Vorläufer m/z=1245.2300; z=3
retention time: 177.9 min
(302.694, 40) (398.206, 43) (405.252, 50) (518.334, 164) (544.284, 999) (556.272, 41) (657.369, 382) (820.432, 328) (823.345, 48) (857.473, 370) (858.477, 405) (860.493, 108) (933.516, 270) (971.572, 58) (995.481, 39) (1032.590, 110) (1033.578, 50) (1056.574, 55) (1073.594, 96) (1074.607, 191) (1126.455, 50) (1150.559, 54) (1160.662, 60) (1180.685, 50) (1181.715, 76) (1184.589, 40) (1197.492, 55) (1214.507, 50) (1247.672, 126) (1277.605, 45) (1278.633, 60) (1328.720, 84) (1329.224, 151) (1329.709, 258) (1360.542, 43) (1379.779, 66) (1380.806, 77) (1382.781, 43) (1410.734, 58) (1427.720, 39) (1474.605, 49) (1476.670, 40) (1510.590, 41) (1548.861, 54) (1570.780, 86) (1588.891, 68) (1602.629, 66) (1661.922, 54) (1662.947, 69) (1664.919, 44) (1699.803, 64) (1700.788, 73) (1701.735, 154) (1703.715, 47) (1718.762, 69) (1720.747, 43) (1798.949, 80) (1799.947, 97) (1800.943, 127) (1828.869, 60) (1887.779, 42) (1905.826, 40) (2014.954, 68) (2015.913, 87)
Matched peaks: y5 at 544.284, y6 +L at 657.369, y7 +Y at 820.432, y8 +L at 933.516, y9 +V at 1032.590, y10 +Q at 1160.662, y11 +S at 1247.672, y12 +Y at 1410.734, y13 +C[Carbamidomethyl] at 1570.780, y14 +E at 1699.803, y15 +E at 1828.869, y16 +W at 2014.954, b12 at 1214.507, b16 at 1718.762, b8-17 at 823.345, b11-17 at 1126.455, b12-17 at 1197.492, b13-17 at 1360.542, b14-17 at 1474.605, b15-17 at 1602.629, b16-17 at 1701.735, b17-17 at 1887.779
Sequence: QGMSHGELSSEAYNQVWEEC[Carbamidomethyl]YSQVLYLPGQSR with an M+1 precursor
Match confidence: 90%
Mods: carbamidomethylation on C20
Formula: C161H238N44O55S2
Backbone bonds with an ion: 13 of 31
From protein: Cell division cycle 5-like protein (CDC5L, Q99459)
Observed mass: 3732.668 Da (M+1 peak)
Residues the ladder does not order: Q1-A12, Y13-V16, P28-R32

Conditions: Source organism: Homo sapiens. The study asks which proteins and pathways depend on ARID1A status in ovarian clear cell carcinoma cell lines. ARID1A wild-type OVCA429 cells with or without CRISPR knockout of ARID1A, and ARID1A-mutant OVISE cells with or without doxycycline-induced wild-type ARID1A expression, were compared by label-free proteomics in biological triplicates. Conditions of this sample: strain: OVISE; material: cultured cells; genotype: ARID1A mutant with tet-inducible wild-type ARID1A; treatment: vehicle (DMSO); time: 96 h; medium: RPMI 1640 with 10% fetal calf serum. Proteins were proteolysed with trypsin. Fragment ions were generated by HCD.